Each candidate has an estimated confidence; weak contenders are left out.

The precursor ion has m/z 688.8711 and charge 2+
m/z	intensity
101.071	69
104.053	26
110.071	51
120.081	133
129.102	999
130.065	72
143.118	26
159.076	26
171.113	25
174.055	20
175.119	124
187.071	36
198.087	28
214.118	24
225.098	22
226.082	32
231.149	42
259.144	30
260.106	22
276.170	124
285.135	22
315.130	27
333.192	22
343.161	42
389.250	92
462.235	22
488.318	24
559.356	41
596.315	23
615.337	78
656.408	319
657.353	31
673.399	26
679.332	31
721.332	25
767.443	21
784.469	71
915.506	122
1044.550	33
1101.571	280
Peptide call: FKGEMQPGITLR (confidence 0.99)
Calculated monoisotopic mass: 1375.7282 Da
Intensity explained: 54%
Protein's organism: Aliivibrio salmonicida
Measured neutral mass: 1375.728 Da
Fragment ions: [(175.119, "y1"), (389.250, "y3"), (559.356, "y5"), (656.408, "y6"), (784.469, "y7"), (915.506, "y8"), (1044.550, "y9"), (1101.571, "y10"), (615.337, "y11++"), (276.170, "b2"), (333.192, "b3"), (462.235, "b4"), (721.332, "b6"), (767.443, "y7-NH3"), (259.144, "b2-NH3"), (143.118, "int GI-CO"), (159.076, "int GE-CO"), (171.113, "int GI"), (187.071, "int GE"), (260.106, "int MQ"), (101.071, "imm(Q)"), (104.053, "imm(M)"), (120.081, "imm(F)")]

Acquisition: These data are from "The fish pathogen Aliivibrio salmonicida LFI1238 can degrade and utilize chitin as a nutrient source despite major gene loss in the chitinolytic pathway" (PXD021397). The sample under study is from Aliivibrio salmonicida LFI1238. Sample details: strain: LFI1238; medium: minimal medium with 1% beta-chitin as sole carbon source; time: mid-exponential phase. The enzyme used for digestion was trypsin. Fragmentation was carried out by HCD, with Q Exactive as the instrument.